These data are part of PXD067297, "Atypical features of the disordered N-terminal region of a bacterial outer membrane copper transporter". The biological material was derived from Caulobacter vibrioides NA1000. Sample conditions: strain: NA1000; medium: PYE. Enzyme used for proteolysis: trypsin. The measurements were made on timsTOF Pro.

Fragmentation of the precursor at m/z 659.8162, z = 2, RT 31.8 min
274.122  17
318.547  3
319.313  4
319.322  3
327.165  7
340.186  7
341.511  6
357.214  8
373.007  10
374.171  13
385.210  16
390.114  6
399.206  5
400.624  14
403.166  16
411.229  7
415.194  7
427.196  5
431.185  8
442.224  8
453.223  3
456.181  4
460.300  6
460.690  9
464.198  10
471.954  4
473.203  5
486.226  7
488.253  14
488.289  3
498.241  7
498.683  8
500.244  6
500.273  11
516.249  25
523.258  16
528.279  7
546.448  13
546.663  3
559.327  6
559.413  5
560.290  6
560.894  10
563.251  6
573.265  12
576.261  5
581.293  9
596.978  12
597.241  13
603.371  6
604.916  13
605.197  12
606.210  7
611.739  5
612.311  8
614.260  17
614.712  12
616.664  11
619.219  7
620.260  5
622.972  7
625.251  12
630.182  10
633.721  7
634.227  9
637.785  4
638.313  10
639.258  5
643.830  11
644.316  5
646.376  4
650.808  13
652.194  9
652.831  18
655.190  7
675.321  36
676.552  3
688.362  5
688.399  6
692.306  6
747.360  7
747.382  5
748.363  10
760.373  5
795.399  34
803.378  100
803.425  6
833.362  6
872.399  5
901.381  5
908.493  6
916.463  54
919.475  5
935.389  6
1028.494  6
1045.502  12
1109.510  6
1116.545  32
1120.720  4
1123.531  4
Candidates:
- MAAELGADWQAR	0.99
Mods: none
Calculated mass: 1317.6136 Da
Mass error: +3.2 ppm
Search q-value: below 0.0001
Neutral mass: 1317.618 Da
What each peak is:
b3 274.122
internal-AAEL 385.210
b4 403.166
a5 488.253
b5-H2O 498.241
b5 516.249
y9^2 523.258
y4 560.290
b6 573.265
b7 644.316
prec-H2O^2 650.808
y5 675.321
y7 803.378
y8 916.463
y9 1045.502
y10 1116.545